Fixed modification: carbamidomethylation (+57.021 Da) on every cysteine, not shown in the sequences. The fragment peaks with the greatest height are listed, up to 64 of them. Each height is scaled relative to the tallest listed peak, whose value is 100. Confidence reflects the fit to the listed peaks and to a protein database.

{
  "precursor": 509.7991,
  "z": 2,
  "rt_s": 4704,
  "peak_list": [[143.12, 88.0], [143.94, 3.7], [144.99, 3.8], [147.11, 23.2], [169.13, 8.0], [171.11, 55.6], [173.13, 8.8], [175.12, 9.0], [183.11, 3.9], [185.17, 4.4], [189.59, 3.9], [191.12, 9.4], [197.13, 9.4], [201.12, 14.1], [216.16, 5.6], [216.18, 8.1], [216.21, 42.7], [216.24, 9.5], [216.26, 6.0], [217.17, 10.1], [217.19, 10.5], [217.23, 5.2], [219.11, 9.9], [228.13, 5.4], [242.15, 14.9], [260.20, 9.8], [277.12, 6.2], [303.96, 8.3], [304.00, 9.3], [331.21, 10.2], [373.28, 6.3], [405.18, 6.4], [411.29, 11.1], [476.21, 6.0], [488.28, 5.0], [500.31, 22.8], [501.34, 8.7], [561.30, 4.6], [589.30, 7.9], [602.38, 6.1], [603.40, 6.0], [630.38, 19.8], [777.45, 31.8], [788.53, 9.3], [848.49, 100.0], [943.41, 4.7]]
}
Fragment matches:
147.11	y(1)
260.20	y(2)
373.28	y(3)
501.34	y(4)
630.38	y(5)
777.45	y(6)
848.49	y(7)
171.11	b(2)
242.15	b(3)
143.12	a(2)
191.12	int AF-CO
219.11	int AF
277.12	int FE
405.18	int FEQ
476.21	int AFEQ
Candidates, best first:
1. AVAFEQLLK [99%]
Precursor error: -2.2 ppm
Cleavages seen: 7 of 8
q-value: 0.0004
Source protein: Thyroid hormone receptor interactor 11 (TRIP11, A0A3Q1MQ84)
Organism: Bos taurus
Stretches of unproven order: A1-V2

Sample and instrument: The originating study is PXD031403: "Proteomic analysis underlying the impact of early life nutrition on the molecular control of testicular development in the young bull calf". Taxonomy: Bos taurus. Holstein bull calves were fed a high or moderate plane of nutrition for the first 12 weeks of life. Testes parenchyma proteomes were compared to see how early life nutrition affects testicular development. Conditions of this sample: material: testes parenchyma. The proteins underwent trypsin digestion. Peptides were fragmented with HCD and the spectra were recorded on Q Exactive.